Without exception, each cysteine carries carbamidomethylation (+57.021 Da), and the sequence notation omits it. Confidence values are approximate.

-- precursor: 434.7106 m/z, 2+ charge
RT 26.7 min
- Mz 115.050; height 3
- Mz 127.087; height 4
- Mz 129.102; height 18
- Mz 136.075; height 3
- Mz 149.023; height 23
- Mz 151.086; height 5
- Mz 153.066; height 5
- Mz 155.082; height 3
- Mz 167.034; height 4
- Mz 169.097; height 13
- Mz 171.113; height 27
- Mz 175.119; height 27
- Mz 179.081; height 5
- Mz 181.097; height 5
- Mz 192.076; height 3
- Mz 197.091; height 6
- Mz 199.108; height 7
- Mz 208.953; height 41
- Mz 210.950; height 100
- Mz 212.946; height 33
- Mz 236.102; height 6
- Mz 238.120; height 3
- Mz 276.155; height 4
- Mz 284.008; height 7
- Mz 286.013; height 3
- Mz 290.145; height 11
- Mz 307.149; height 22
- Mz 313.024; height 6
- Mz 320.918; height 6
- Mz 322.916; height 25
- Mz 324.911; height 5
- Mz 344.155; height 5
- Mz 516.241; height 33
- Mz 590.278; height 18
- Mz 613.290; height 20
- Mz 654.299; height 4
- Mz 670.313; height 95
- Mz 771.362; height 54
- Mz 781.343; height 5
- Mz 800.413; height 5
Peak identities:
127.09 internal-GP-28
155.08 internal-GP
171.11 a2
175.12 y1
181.10 b2-18
199.11 b2
238.12 b3-18
290.15 y2
307.15 y5^2
516.24 y4
613.29 y5
670.31 y6
771.36 y7
Proposed peptides: {"PTGPPEDR": "99%"}
Modified residues: none; Intensity explained: 46%; Protein: Aspartate-rich protein 1 (DRICH1, Q6PGQ1); Location: 68-75; Organism: Homo sapiens; Stretches of unproven order: P5-E6

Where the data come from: Species of origin: Homo sapiens. The fragmentation method was HCD.